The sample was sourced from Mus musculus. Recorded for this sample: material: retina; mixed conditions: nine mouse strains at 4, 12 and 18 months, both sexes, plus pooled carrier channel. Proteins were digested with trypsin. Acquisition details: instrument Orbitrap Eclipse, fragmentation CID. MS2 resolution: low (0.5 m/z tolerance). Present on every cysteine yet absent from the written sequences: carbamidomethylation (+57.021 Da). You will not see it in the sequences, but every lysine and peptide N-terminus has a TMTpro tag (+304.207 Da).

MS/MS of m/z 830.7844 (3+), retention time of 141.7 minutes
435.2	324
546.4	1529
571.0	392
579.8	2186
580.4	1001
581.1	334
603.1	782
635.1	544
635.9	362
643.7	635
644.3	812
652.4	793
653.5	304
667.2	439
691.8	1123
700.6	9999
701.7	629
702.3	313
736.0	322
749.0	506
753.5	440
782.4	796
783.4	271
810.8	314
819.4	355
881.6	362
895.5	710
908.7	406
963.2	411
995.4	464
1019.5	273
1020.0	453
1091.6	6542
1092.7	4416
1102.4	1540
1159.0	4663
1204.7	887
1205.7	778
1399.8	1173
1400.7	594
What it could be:
  SFLTQNYQLPVLDTMFIR [99%]
Mods: only the fixed ones; Monoisotopic mass: 2489.3313 Da; Precursor mass error: +0.0 ppm; Explained intensity: 84%; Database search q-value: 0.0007; Protein match: Soluble lamin-associated protein of 75 kDa (Fam169a, Q5XG69); Position in protein: 169-186; Organism: Mus musculus; Cleavage: one end was not made by the enzyme; Order not fixed by the main ion series: S1-L3, N6-Y7, P10-V11, D13-T14
Explained peaks:
435.2	324 y3+
546.4	1529 y9++
571.0	392 ?
579.8	2186 b7++
580.4	1001 ?
581.1	334 ?
603.1	782 y10++
635.1	544 ?
635.9	362 ?
643.7	635 ?
644.3	812 b8++
652.4	793 b3+
653.5	304 b3+ isotope
667.2	439 ?
691.8	1123 b9-H2O++ or b9-NH3++
700.6	9999 b9++
701.7	629 ?
702.3	313 ?
736.0	322 ?
749.0	506 ?
753.5	440 b4+
782.4	796 y6+
783.4	271 y6+ isotope
810.8	314 ?
819.4	355 ?
881.6	362 b5+
895.5	710 y7+
908.7	406 ?
963.2	411 b14++
995.4	464 ?
1019.5	273 ?
1020.0	453 ?
1091.6	6542 y9+
1092.7	4416 y9+ isotope
1102.4	1540 b16++
1159.0	4663 b17++
1204.7	887 y10+
1205.7	778 y10+ isotope
1399.8	1173 b9+
1400.7	594 b9+ isotope